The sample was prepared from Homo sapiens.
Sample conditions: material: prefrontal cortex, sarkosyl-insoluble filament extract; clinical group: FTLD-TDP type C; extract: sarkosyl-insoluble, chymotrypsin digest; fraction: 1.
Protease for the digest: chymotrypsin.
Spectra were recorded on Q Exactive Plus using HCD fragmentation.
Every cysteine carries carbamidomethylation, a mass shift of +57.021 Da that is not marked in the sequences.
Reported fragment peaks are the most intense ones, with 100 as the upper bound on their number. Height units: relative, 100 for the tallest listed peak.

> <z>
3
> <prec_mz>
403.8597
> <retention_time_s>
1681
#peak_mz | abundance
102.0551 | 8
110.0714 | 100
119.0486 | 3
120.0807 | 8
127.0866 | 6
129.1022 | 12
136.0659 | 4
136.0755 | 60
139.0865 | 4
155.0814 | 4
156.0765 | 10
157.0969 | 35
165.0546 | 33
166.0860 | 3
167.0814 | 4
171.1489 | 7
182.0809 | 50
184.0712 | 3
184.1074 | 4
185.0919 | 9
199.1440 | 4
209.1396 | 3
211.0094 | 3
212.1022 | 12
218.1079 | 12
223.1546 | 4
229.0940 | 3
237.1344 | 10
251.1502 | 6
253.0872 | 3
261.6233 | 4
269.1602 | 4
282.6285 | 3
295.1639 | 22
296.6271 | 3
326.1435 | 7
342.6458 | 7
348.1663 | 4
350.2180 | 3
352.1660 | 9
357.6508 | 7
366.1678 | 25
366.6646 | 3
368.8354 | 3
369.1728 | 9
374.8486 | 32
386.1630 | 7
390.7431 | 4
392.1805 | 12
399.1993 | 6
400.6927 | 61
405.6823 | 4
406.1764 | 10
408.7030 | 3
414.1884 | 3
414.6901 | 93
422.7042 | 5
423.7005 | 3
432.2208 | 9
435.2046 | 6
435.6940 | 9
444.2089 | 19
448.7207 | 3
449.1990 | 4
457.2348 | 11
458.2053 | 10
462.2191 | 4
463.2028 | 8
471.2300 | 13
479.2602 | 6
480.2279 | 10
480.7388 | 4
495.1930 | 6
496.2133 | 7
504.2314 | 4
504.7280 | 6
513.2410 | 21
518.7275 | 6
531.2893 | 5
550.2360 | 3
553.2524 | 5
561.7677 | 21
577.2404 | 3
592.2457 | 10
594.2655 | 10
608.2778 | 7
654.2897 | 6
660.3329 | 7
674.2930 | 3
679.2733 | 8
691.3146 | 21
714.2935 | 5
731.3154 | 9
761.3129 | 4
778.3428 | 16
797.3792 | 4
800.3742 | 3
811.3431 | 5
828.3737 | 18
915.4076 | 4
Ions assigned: y1 +Y at 182.0809, y2 +I at 295.1639, y3 +H at 432.2208, y4 +V at 531.2893, y5 +E at 660.3329, y6 +H at 797.3792, y6^2 at 399.1993, y8^2 +NN at 513.2410, y9^2 +P at 561.7677, y9^3 at 374.8486, b2 +SP at 185.0919, b5 +NNH at 550.2360, b6 +E at 679.2733, b7 +V at 778.3428, b8 +H at 915.4076, b8^2 at 458.2053, y8-18^2 at 504.2314, y8-17^2 at 504.7280, y9-17^2 at 553.2524, b2-18 at 167.0814, b7-17 at 761.3129, b8-18^2 at 449.1990, a2 at 157.0969, internal PNN at 326.1435, internal VHI at 350.2180, internal PNNH at 463.2028, internal EVHI at 479.2602, internal NNHE at 495.1930, internal PNNHE at 592.2457, internal PNNHEV at 691.3146, Imm-E at 102.0551, Imm-H at 110.0714, Imm-Y at 136.0755
Potential peptides:
1) SPNNHEVHIY (confidence 0.99)
Monoisotopic mass: 1208.5574 Da | Precursor mass error: -0.1 ppm | Bond coverage: 8 of 9 | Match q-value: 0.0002 | Organism: Homo sapiens | Residues whose order the peaks leave open: none